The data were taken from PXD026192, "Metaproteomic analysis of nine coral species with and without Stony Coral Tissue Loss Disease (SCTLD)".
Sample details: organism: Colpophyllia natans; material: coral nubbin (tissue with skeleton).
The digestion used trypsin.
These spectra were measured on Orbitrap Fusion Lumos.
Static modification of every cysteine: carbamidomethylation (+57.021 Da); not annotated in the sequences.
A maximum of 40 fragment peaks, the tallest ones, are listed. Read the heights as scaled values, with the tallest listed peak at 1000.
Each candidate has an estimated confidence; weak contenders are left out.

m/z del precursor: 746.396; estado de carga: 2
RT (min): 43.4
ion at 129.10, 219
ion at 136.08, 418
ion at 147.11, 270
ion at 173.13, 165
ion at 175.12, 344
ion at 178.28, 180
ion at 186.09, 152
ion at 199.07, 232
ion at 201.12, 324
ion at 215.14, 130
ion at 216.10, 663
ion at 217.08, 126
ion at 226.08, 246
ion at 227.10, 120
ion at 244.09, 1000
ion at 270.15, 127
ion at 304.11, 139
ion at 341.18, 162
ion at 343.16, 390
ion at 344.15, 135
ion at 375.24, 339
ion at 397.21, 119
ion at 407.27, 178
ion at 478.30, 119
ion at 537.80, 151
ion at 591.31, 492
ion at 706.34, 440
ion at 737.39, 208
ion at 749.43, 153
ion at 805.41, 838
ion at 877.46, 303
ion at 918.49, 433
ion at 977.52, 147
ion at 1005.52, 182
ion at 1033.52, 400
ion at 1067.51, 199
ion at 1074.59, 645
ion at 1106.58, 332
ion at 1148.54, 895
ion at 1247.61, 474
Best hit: QGSLTQEQAAAFLK (firm)
Formula: C65H106N18O22; Calculated monoisotopic mass: 1490.7729 Da; Backbone bonds with an ion: 5 of 13; Precursor neutral mass: 1490.777 Da
Fragment assignments: 129.10 = y1-H2O+; 147.11 = y1+; 186.09 = b2+; 407.27 = y3+; 478.30 = y4+; 737.39 = precursor-H2O++; 1067.51 = b11-H2O+; 1106.58 = y10+